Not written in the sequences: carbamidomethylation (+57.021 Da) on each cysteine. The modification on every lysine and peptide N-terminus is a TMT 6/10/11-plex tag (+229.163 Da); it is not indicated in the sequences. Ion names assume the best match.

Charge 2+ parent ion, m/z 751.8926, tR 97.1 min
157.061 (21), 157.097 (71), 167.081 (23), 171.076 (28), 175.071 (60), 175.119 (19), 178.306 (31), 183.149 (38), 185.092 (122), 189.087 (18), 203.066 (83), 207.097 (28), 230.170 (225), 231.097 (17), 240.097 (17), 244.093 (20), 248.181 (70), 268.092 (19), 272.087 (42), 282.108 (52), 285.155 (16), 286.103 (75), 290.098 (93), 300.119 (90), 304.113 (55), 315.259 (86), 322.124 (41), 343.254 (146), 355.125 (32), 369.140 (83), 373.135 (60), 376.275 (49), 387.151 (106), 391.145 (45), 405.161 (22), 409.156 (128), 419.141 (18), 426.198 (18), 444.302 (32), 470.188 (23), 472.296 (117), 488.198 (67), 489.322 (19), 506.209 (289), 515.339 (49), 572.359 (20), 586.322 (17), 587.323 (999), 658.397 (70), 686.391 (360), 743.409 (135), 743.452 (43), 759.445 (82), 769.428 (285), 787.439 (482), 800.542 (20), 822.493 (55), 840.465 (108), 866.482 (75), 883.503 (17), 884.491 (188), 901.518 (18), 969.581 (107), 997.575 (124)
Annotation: 207.097 (y2), 322.124 (y3), 409.156 (y4), 506.209 (y5), 343.254 (b1), 472.296 (b2), 587.323 (b3), 686.391 (b4), 787.439 (b5), 884.491 (b6), 997.575 (b7), 189.087 (y2-H2O), 304.113 (y3-H2O), 391.145 (y4-H2O), 488.198 (y5-H2O), 769.428 (b5-H2O), 866.482 (b6-H2O), 315.259 (a1), 444.302 (a2), 658.397 (a4), 759.445 (a5), 969.581 (a7), 157.097 (internal PS-CO), 167.081 (internal PS-H2O), 175.071 (internal SD-CO), 185.092 (internal PS), 203.066 (internal SD), 272.087 (internal SDS-H2O), 282.108 (internal PSD-H2O), 290.098 (internal SDS), 300.119 (internal PSD), 387.151 (internal PSDS), 230.170 (tag ion)
Possible identities:
  IEDVTPIPSDST: 99%
Explained intensity: 80%; Bonds covered: 10 of 11; Taxon: Mus musculus; Neutral mass: 1501.771 Da; Cleavage: one end was not made by the enzyme; Residues the ladder does not order: S11-T12

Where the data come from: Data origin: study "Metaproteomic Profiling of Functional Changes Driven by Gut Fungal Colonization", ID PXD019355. The origin of the sample is Mus musculus. Sample details: material: jejunal tissue. Protein digestion was performed with trypsin. Mass spectrometer Orbitrap Fusion Lumos, fragmentation HCD.